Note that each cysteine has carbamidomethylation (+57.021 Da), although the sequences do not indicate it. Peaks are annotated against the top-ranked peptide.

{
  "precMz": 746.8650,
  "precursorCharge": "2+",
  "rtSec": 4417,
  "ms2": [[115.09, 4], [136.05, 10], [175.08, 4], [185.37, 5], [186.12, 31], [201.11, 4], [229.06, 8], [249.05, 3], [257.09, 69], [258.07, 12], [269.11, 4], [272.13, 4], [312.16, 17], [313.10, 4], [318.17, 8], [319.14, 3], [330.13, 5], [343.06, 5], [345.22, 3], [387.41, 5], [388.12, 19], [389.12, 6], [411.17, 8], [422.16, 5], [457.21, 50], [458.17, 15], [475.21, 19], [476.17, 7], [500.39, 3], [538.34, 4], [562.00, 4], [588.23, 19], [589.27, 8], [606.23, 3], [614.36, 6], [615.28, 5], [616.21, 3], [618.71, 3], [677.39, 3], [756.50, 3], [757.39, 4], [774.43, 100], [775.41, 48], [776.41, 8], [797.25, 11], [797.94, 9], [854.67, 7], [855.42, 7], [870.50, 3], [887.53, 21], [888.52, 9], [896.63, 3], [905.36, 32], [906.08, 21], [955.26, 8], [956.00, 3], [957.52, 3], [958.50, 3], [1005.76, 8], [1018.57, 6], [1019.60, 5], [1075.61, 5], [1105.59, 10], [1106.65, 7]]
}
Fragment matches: b1 115.09, y1 175.08, b2 186.12, b3 257.09, b4 388.12, b4 13C 389.12, b5-H2O 457.21, b5-H2O 13C 458.17, b5 or y5 475.21, b6-H2O 588.23, b6 606.23, y7 677.39, y8-H2O 756.50, y8-NH3 757.39, y8 774.43, y8 13C 775.41, y9-NH3 870.50, y9 887.53, y9 13C 888.52, y11 1105.59, y11 13C 1106.65
Candidates, best first:
  [Carbamyl]-AAAMSMIPTTTGAAR, 0.90
Modifications: carbamylation on the N-terminus
Molecular formula: C60H105N19O21S2
Calculated monoisotopic mass: 1491.7174 Da
Neutral mass: 1491.715 Da
Residues whose order the peaks leave open: S5-M6, T9-A14

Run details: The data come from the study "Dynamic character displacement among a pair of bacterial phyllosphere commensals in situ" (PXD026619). Species in the dataset: Rhizobium sp. Leaf68 and Sphingomonas sp. Leaf257. The protease used was trypsin. Fragmentation by HCD; spectra measured on Orbitrap Fusion. MS2 resolution: low (0.5 m/z tolerance).